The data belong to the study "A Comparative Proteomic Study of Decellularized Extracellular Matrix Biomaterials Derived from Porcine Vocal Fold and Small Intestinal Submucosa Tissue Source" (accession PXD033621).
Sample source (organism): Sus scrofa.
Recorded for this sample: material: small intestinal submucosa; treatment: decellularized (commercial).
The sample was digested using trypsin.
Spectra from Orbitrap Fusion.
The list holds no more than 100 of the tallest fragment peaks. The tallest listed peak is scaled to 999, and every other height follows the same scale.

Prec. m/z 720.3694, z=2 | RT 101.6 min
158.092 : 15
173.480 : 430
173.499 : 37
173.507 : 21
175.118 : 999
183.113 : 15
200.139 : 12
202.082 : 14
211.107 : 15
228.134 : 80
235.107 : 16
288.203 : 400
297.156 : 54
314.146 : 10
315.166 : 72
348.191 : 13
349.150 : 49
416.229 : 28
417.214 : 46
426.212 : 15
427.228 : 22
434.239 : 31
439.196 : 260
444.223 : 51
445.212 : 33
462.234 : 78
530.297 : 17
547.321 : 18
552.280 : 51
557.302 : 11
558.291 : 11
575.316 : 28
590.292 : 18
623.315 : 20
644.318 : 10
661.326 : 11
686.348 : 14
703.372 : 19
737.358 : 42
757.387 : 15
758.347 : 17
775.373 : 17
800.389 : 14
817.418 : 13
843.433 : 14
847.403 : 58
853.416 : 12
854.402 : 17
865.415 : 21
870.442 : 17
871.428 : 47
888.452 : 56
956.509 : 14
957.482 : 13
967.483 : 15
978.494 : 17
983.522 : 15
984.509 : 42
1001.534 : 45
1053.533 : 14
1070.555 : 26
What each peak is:
  175.118 y(1) +R
  288.203 y(2) +L
  439.196 y(3) +C[+47.9847]
  552.280 y(4) +I
  623.315 y(5) +A
  737.358 y(6) +N
  865.415 y(7) +Q
  978.494 y(8) +I
  228.134 b(2) +IN
  315.166 b(3) +S
  462.234 b(4) +F
  575.316 b(5) +I
  703.372 b(6) +Q
  817.418 b(7) +N
  888.452 b(8) +A
  1001.534 b(9) +I
  158.092 y(1)-NH3
  211.107 b(2)-NH3
  297.156 b(3)-H2O
  444.223 b(4)-H2O
  445.212 b(4)-NH3
  557.302 b(5)-H2O
  558.291 b(5)-NH3
  686.348 b(6)-NH3
  800.389 b(7)-NH3
  870.442 b(8)-H2O
  871.428 b(8)-NH3
  983.522 b(9)-H2O
  984.509 b(9)-NH3
  200.139 a(2)
  434.239 a(4)
  547.321 a(5)
  202.082 int NS
  235.107 int SF
  314.146 int QNA
  348.191 int SFI
  349.150 int NSF
  427.228 int IQNA
Proposed sequence: INSFIQNAIC[+47.9847]LR
Confidence: probable
Mods: trioxidation on C10
Chemical formula: C61H102N18O20S
Calculated monoisotopic mass: 1438.7238 Da
Precursor mass error: +0.3 ppm
Matched intensity: 76%
Bonds covered: 10 of 11
Precursor neutral mass: 1438.724 Da